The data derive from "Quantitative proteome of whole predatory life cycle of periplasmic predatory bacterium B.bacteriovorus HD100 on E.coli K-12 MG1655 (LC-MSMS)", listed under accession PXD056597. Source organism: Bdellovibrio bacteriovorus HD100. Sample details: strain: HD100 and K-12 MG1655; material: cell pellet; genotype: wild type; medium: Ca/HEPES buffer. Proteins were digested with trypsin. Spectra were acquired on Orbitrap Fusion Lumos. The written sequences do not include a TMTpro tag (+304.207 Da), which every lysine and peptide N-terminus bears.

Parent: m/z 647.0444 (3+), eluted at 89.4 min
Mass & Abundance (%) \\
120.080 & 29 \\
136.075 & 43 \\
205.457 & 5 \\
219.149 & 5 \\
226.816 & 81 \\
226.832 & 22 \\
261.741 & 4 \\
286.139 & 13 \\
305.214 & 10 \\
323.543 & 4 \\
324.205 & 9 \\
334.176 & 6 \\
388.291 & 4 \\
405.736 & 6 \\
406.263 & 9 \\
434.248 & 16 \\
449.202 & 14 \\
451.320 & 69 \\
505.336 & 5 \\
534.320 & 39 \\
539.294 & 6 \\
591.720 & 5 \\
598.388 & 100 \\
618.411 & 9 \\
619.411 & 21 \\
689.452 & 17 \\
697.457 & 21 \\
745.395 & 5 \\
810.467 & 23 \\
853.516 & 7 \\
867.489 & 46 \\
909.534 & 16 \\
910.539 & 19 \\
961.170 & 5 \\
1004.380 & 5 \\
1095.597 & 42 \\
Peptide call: TQLYGLDFVFK
Match confidence: 99%
Next best: none
Modified residues: only the fixed ones; Mass error: +0.1 ppm; Cleavages seen: 8 of 10; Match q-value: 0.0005; Source protein: Zinc-regulated TonB-dependent outer membrane receptor (Bd3370, Q6MI10); Neutral mass: 1938.111 Da; Residues the ladder does not order: L3-Y4, L6-D7
Peak annotations: 120.08 immonium F; 136.08 immonium Y; 286.14 int GLD; 305.21 tag ion; 334.18 int LYG; 406.26 b1+; 449.20 int YGLD; 451.32 y1+; 534.32 b2+; 598.39 y2+; 619.41 a3+; 697.46 y3+; 810.47 b4+; 867.49 b5+; 1095.60 b7+